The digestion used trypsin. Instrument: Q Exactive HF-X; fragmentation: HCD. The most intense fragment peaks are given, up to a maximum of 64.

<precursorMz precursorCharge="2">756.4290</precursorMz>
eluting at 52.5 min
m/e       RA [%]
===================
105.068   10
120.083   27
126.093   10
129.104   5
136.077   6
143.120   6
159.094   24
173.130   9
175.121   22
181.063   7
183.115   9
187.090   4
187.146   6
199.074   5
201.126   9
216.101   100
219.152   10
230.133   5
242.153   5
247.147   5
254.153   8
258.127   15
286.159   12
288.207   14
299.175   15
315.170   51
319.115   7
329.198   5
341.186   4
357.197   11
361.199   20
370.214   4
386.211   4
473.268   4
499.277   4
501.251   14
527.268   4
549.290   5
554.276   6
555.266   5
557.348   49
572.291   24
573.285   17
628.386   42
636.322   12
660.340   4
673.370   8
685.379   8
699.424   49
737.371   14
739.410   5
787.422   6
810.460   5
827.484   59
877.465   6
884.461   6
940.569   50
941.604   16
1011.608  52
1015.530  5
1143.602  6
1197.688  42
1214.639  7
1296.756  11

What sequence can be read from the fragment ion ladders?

Neutral precursor mass: 1510.843 Da, from m/z 756.4290 at charge 2+.

From a start of water plus a proton (19.018), the y ions read from the C-terminal end:
y1 175.121: +156.103 = R
y2 288.207: +113.086 = L/I
y? 557.348: +269.141 = a gap, not read here
y? 628.386: +71.038 = A
y? 699.424: +71.038 = A
y? 827.484: +128.060 = Q
y? 940.569: +113.085 = L/I
y? 1011.608: +71.039 = A
y? 1197.688: +186.080 = W
y? 1296.756: +99.068 = V
What is left from the last y ion to MH+: 215.09 = a gap consistent with N + T, or Q + S

Beginning at a proton (1.007), read the b ions from the N-terminus:
b2 216.101: +215.094 = a gap consistent with N + T, or Q + S
b3 315.170: +99.069 = V
b4 501.251: +186.081 = W
b5 572.291: +71.040 = A
b6 685.379: +113.088 = L/I

Combined: [gap 215.094]VWALQAA[gap 269.141]LR. These steps give only the mass of each gap. L stands for leucine or isoleucine, which have the same mass.

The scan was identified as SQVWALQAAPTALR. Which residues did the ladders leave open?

The gap of 215.094 is SQ, calculated 215.091.
The gap of 269.141 is PTA, calculated 269.138.
Its calculated mass is 1510.826 Da, and the precursor gives 1510.843.

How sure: almost certain, 99%
Marked peaks: 159.094 -> imm W, 175.121 -> y1, 199.074 -> b2-NH3, 216.101 -> b2, 230.133 -> int(WA-CO), 242.153 -> int(LQ), 258.127 -> int(WA), 286.159 -> int(VW), 288.207 -> y2, 315.170 -> b3, 341.186 -> int(AAPT), 357.197 -> int(VWA), 501.251 -> b4, 554.276 -> b5-H2O, 555.266 -> b5-NH3, 557.348 -> y5, 572.291 -> b5, 628.386 -> y6, 685.379 -> b6, 699.424 -> y7, 810.460 -> y8-NH3, 827.484 -> y8, 940.569 -> y9, 1011.608 -> y10, 1197.688 -> y11, 1296.756 -> y12